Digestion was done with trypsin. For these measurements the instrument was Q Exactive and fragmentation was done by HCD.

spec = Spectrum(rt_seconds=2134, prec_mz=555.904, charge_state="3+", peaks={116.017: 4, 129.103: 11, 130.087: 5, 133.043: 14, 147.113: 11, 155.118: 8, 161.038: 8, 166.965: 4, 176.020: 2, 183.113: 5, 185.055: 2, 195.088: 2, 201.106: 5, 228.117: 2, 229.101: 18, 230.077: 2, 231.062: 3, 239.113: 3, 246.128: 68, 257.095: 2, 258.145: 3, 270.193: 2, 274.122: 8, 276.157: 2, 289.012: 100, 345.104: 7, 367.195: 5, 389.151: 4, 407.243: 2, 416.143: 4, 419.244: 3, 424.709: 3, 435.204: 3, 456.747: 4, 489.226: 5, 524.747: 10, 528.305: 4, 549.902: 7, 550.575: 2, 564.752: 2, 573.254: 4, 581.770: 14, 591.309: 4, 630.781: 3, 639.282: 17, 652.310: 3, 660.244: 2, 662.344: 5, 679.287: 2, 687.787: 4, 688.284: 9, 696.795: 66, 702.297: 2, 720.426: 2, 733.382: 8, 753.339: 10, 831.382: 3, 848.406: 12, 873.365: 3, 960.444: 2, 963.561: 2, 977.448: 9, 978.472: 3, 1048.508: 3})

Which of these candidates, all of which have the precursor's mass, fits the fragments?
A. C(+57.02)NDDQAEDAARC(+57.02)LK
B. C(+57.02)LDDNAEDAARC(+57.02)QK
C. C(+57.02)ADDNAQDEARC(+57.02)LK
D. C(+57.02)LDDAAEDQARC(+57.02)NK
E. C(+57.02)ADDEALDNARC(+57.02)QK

Candidate B: C(+57.02)LDDNAEDAARC(+57.02)QK. The matched b and y ions number 2 for A, 17 for B, 2 for C, 7 for D and 5 for E.

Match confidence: 99%
Fragment ions:
y1	147.113
y3	435.204
y4	591.309
y5	662.344
y6	733.382
y6++	367.195
y7	848.406
y7++	424.709
y8	977.448
y8++	489.226
y9++	524.747
y10++	581.770
y11++	639.282
y12++	696.795
y13++	753.339
b2	274.122
b3	389.151
y1-H2O	129.103
y1-NH3	130.087
y2-NH3	258.145
y7-NH3	831.382
y10-NH3++	573.254
y12-H2O++	687.787
y12-NH3++	688.284
a1	133.043
a2	246.128
parent-H2O+++	549.902
int. DN	230.077
int. DD	231.062
int. DDN	345.104
int. DDNA	416.143